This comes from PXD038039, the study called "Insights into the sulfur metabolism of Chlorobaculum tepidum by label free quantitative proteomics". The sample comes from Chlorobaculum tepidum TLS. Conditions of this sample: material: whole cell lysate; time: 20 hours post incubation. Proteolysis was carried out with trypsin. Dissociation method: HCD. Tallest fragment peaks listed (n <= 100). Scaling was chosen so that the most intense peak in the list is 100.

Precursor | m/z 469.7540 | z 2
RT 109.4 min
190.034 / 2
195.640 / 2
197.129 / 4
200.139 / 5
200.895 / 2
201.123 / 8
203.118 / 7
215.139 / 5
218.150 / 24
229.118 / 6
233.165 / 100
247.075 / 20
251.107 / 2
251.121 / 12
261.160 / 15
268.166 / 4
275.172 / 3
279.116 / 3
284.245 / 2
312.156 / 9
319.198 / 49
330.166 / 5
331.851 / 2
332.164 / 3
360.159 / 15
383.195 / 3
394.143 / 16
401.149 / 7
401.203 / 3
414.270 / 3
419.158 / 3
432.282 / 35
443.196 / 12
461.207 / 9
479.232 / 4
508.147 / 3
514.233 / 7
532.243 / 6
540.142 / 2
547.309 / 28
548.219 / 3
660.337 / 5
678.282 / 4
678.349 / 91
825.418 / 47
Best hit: LFMDITAK 0.99
PTMs: none
Elemental formula: C43H71N9O12S
Calculated mass: 937.4943 Da
Precursor mass error: -0.9 ppm
Explained intensity: 86%
Cleavages seen: 6 of 7
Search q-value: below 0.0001
Organism: Chlorobaculum tepidum
Precursor neutral mass: 937.493 Da
Peaks accounted for: 197.129 [int. IT-H2O], 200.139 [y2-H2O+], 201.123 [y2-NH3+], 215.139 [int. IT], 218.150 [y2+], 229.118 [int. DI], 233.165 [a2+], 247.075 [int. MD], 251.121 [int. FM-CO], 261.160 [b2+], 279.116 [int. FM], 312.156 [int. DIT-H2O], 319.198 [y3+], 330.166 [int. DIT], 360.159 [int. MDI], 394.143 [int. FMD], 401.203 [int. DITA], 414.270 [y4-H2O+], 432.282 [y4+], 461.207 [int. MDIT], 547.309 [y5+], 660.337 [y6-H2O+], 678.349 [y6+], 825.418 [y7+]